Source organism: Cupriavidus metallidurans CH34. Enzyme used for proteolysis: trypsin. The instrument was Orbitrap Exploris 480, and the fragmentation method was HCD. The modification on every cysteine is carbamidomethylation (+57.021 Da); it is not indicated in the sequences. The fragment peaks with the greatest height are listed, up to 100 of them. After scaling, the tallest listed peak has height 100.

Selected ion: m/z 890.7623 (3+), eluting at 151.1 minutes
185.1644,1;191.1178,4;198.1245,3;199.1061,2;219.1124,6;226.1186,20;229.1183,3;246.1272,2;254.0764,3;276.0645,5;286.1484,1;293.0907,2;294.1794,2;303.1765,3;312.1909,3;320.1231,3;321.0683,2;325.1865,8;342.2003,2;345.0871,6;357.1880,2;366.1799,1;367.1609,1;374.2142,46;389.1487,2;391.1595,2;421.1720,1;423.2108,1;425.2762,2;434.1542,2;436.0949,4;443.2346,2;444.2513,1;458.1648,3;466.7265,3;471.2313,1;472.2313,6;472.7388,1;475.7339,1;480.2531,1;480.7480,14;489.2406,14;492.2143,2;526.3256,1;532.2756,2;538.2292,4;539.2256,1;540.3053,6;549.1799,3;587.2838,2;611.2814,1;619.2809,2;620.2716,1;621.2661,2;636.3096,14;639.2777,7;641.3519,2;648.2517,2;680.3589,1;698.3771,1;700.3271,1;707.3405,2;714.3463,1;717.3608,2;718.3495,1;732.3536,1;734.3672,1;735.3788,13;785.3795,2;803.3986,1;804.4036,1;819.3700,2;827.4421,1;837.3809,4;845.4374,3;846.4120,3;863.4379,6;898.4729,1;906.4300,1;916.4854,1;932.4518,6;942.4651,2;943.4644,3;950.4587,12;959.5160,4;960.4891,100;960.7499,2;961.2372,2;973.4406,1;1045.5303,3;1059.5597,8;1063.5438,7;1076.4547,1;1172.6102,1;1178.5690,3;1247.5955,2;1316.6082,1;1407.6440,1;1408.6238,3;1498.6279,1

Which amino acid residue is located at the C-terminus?
R, that is, arginine.

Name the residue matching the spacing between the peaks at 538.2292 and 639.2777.
The spacing comes out at 101.0485. That corresponds to threonine (T), residue mass 101.0477.

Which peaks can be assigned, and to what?
y2 +QR = 303.1765 | y3 +A = 374.2142 | y4 +N(deam) = 489.2406 | y5 +F = 636.3096 | y6 +V = 735.3788 | y7 +Q = 863.4379 | y8 +P = 960.4891 | y8^2+ = 480.7480 | y9 +V = 1059.5597 | b2 +FA = 219.1124 | b3 +F = 366.1799 | b5 +GD = 538.2292 | b6 +T = 639.2777 | b8 +PT = 837.3809 | b9 +L = 950.4587 | b10 +I = 1063.5438 | b11 +D = 1178.5690 | b13 +CC = 1498.6279 | y2-17 = 286.1484 | y3-17 = 357.1880 | y4-18 = 471.2313 | y5-17 = 619.2809 | y6-17 = 718.3495 | y7-17 = 846.4120 | y8-17 = 943.4644 | y8-17^2+ = 472.2313 | b6-18 = 621.2661 | b8-18 = 819.3700 | b9-18 = 932.4518 | b10-18 = 1045.5303 | a2 = 191.1178 | a6 = 611.2814 | PQ-28 internal = 198.1245 | TP internal = 199.1061 | PQ internal = 226.1186 | ID internal = 229.1183 | DC internal = 276.0645 | PTL-18 internal = 294.1794 | PTL internal = 312.1909 | FGD internal = 320.1231 | CC internal = 321.0683 | VPQ internal = 325.1865 | LID internal = 342.2003 | IDC internal = 389.1487 | AFGD internal = 391.1595 | FGDT internal = 421.1720 | PTLI internal = 425.2762 | CCL internal = 434.1542 | DCC internal = 436.0949 | PTLID internal = 540.3053 | IDCC internal = 549.1799 | PQVFN(deam) internal = 587.2838

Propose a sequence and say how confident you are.
#1 FAFGDTPTLIDCCLVPQVFN(deam)AQR: 0.99

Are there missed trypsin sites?
There are none.

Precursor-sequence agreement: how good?
The error is +1.2 ppm, given a calculated m/z of 890.7612.